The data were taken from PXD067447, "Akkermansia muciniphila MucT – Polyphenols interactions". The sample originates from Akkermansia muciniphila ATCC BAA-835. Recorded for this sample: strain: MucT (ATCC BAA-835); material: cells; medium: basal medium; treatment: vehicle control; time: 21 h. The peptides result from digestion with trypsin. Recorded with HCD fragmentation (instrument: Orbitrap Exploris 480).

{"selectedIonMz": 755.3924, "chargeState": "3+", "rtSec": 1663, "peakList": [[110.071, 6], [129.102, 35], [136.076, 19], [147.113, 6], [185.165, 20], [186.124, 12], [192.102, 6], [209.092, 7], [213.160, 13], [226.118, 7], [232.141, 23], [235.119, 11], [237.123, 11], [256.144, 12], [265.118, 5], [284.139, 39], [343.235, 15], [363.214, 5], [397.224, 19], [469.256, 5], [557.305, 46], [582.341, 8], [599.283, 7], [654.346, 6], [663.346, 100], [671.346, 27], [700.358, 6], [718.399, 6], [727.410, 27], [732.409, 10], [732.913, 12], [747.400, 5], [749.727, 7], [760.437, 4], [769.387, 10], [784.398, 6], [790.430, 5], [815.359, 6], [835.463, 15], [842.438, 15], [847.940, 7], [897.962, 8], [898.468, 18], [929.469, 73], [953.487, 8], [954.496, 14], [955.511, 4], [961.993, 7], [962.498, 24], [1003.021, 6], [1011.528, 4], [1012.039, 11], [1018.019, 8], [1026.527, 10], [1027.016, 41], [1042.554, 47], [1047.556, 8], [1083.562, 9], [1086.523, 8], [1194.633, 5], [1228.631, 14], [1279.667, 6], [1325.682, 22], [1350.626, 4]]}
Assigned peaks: 962.498: y9 | 185.165: a2 | 213.160: b2 | 732.913: y13++ M+1 | 1026.527: y18++ | 732.409: y13++ | 1018.019: y18-NH3++ | 953.487: y17-NH3++ | 897.962: y16++ | 961.993: y17++ | 749.727: p-NH3+++ | 760.437: y7
Ranked matches:
* VLEQTDDVRFVMAGTGEKLR - 0.90
Mods: none
Formula: C97H162N28O32S
Calculated monoisotopic mass: 2263.1631 Da
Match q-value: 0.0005
Residues whose order the peaks leave open: V1-L2, T5-D7, V8-V11, M12-A13, G14-R20
Likely co-fragmented peptide: GKPWISDGIPIDGR, charge 2, m/z 755.91; its peaks: 186.124: b2 | 232.141: y2 | 469.256: b4 | 557.305: y5 | 582.341: b5 | 727.410: y7 | 784.398: b7 | 842.438: y8 | 929.469: y9 | 1042.554: y10 | 1228.631: y11 | 1279.667: b12 | 1325.682: y12